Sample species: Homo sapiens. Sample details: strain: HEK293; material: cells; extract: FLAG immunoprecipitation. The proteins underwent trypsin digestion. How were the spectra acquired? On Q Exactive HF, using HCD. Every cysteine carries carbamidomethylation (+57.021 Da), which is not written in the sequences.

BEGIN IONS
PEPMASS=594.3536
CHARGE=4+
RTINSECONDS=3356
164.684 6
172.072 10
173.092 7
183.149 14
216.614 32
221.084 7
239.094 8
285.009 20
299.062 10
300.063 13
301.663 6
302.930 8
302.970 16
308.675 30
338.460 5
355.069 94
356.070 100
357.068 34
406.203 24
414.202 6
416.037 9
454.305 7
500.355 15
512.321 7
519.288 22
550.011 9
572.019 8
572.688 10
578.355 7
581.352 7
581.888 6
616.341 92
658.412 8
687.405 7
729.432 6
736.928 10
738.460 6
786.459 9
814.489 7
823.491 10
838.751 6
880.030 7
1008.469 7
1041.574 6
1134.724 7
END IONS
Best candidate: GNIELKRPLIKAPSQLPLSGSR
ID confidence: 90%
Modified residues: none
Molecular formula: C105H184N32O30
Calculated monoisotopic mass: 2373.3856 Da
Error: -0.1 ppm
Intensity explained: 31%
Bond coverage: 7 of 21
Source protein: Kinesin-like protein KIFC1 (KIFC1, Q9BW19)
Residues: 13-34
Organism: Homo sapiens
Precursor neutral mass: 2373.385 Da
Assignments: 172.07: b2 | 308.68: y6(2+) | 406.20: y4 | 414.20: b4 | 519.29: y5 | 616.34: y6 | 658.41: b12-18(2+) | 729.43: y7 | 814.49: b15-18(2+) | 823.49: b15(2+) | 880.03: b16(2+) | 1041.57: y10